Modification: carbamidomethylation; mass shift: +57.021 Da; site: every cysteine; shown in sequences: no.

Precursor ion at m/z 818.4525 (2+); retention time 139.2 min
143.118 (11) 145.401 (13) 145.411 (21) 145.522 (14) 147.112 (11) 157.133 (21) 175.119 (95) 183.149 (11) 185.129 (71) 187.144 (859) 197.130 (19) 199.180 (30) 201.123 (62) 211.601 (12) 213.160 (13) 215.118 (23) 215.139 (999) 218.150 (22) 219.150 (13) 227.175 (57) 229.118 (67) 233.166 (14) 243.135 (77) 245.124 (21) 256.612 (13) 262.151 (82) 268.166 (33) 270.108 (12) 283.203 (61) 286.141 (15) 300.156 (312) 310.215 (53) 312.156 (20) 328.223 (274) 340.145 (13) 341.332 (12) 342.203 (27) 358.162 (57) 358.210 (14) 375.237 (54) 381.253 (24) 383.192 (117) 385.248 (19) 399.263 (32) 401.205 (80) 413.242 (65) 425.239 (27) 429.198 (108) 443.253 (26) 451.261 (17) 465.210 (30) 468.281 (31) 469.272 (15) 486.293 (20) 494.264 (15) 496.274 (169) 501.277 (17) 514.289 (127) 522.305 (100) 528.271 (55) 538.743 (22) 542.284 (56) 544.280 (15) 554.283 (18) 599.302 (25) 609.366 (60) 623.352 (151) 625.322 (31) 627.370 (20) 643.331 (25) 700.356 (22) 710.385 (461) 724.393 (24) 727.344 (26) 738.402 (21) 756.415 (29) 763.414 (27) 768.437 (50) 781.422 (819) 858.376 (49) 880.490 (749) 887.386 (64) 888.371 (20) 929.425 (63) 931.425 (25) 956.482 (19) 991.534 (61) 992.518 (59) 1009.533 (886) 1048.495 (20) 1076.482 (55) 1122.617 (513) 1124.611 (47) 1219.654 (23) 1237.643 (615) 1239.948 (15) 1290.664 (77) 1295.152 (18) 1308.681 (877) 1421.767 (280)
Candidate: TLIADLEVASTFLSR - confident
PTMs: none
Molecular formula: C73H122N18O24
Precursor mass error: +1.5 ppm
Backbone bonds with an ion: 13 of 14
From protein: Secreted protein (B9G79_15970, A0A1Z3NBY6)
Observed mass: 1634.890 Da
Residues whose order the peaks leave open: T1-L2
Annotation: 175.12 = y1; 262.15 = y2; 375.24 = y3; 522.31 = y4; 623.35 = y5; 710.39 = y6; 781.42 = y7; 880.49 = y8; 1009.53 = y9; 1122.62 = y10; 1237.64 = y11; 1308.68 = y12; 1421.77 = y13; 215.14 = b2; 328.22 = b3; 399.26 = b4; 514.29 = b5; 627.37 = b6; 756.42 = b7; 245.12 = y2-NH3; 358.21 = y3-NH3; 763.41 = y7-H2O; 1290.66 = y12-H2O; 197.13 = b2-H2O; 310.22 = b3-H2O; 381.25 = b4-H2O; 496.27 = b5-H2O; 609.37 = b6-H2O; 738.40 = b7-H2O; 187.14 = a2; 486.29 = a5; 157.13 = int(IA-CO); 185.13 = int(IA); 199.18 = int(LI-CO); 201.12 = int(LS); 227.18 = int(LI); 229.12 = int(DL); 243.14 = int(LE); 300.16 = int(IAD); 342.20 = int(LEV); 358.16 = int(DLE); 413.24 = int(LIAD); 429.20 = int(ADLE)

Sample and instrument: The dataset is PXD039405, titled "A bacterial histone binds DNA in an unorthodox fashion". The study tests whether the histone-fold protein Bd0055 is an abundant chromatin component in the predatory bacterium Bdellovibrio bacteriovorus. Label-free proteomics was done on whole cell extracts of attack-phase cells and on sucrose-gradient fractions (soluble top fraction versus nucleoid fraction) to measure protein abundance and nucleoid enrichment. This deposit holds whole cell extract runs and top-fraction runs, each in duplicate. Experimental condition: organism: Bdellovibrio bacteriovorus; material: cells; extract: whole cell extract; method: Q Exactive, HCD, 120 min gradient. Enzyme used for proteolysis: trypsin. The method of fragmentation was HCD.